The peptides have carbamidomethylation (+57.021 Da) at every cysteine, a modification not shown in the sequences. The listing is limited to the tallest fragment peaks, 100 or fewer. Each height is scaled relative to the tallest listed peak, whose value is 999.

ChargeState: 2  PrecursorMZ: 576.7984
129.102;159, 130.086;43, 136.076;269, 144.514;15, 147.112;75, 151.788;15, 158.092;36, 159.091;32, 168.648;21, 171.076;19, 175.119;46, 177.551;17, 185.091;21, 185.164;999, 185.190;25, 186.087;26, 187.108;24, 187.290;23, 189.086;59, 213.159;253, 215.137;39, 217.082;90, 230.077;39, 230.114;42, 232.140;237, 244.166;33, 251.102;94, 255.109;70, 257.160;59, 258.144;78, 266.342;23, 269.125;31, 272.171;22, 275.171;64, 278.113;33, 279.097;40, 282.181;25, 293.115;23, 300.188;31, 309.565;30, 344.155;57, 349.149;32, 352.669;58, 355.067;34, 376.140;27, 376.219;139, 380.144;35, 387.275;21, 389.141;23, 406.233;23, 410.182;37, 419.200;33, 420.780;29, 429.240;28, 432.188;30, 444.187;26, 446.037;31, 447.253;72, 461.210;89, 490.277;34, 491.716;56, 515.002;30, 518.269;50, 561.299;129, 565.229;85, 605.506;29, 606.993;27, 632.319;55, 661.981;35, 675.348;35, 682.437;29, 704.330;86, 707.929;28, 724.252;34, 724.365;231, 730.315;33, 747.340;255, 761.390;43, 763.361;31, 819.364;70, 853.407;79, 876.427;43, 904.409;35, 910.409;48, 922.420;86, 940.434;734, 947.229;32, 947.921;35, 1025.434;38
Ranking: unidentified

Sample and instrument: Proteolytic enzyme: trypsin. Instrument: Q Exactive, HCD.